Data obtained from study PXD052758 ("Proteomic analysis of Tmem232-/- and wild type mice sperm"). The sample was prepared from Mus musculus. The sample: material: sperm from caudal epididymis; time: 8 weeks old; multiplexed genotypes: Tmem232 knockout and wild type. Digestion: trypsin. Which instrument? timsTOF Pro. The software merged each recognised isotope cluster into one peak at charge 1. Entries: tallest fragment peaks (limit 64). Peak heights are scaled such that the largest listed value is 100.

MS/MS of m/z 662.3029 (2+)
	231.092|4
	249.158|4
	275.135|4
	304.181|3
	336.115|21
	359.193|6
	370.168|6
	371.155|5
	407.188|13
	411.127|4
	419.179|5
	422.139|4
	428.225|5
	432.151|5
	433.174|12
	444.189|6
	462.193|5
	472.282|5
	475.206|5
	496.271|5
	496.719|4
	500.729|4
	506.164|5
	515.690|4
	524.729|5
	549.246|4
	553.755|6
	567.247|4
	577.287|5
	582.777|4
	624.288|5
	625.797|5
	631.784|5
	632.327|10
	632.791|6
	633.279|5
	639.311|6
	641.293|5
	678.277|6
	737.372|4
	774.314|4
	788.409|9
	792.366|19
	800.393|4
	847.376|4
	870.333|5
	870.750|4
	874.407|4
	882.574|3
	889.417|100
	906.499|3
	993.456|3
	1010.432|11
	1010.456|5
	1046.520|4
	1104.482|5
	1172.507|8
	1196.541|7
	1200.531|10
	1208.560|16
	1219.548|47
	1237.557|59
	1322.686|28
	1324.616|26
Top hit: YGDVPC(cam)LDQTR, probability 90%
Formula: C55H86N16O20S | Calculated mass: 1322.5925 Da | Matched intensity: 24% | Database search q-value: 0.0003 | Taxon: Mus musculus | Neutral mass: 1322.591 Da
Fragment assignments: 336.115 b3+, 632.327 y5+, 792.366 y6+, 889.417 y7+